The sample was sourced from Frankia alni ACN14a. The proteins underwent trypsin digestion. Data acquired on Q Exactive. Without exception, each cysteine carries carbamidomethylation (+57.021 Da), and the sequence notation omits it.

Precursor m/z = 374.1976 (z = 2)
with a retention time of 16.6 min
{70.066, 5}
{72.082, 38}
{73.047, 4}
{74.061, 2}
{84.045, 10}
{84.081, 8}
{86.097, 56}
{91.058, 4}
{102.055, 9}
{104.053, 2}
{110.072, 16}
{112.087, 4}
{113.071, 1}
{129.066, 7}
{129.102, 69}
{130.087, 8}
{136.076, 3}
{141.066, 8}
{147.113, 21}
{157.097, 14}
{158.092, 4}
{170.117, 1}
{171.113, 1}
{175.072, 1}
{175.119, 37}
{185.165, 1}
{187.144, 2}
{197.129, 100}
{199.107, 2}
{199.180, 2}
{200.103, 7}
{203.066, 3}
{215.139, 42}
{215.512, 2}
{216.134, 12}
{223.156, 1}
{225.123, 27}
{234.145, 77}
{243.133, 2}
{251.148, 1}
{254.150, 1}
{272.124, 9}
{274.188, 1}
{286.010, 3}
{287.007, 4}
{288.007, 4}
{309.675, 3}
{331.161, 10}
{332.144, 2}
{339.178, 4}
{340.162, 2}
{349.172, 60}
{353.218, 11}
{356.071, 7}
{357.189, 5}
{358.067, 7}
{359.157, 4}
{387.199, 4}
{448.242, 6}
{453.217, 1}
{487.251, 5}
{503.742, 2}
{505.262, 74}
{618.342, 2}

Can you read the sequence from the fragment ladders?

For precursor m/z 374.1976 and charge 2+: neutral mass 746.381 Da.

y ladder, read from the C-terminal end, beginning with water plus a proton (19.018):
y1 147.113: +128.095 = K
y2 234.145: +87.032 = S
y3 349.172: +115.027 = D
y4 448.242: +99.070 = V
y5 505.262: +57.020 = G
y6 618.342: +113.080 = L/I
Subtracting the last y ion from MH+: 129.05 = E

Record: peptide ELGVDSK, matched; mass 746.381 Da, calculated. The masses do not tell L from I, so that choice is not read from the ladders.

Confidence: 0.99
Assigned peaks:
- 147.113: y(1)
- 234.145: y(2)
- 349.172: y(3)
- 448.242: y(4)
- 505.262: y(5)
- 618.342: y(6)
- 309.675: y(6)++
- 243.133: b(2)
- 129.102: y(1)-H2O
- 130.087: y(1)-NH3
- 216.134: y(2)-H2O
- 331.161: y(3)-H2O
- 332.144: y(3)-NH3
- 487.251: y(5)-H2O
- 225.123: b(2)-H2O
- 102.055: a(1)
- 215.139: a(2)
- 157.097: GV internal
- 171.113: LG internal
- 175.072: DS-CO internal
- 203.066: DS internal
- 272.124: GVD internal
- 359.157: GVDS internal
- 72.082: immonium V
- 84.045: immonium E-H2O
- 84.081: immonium K-NH3
- 86.097: immonium L/I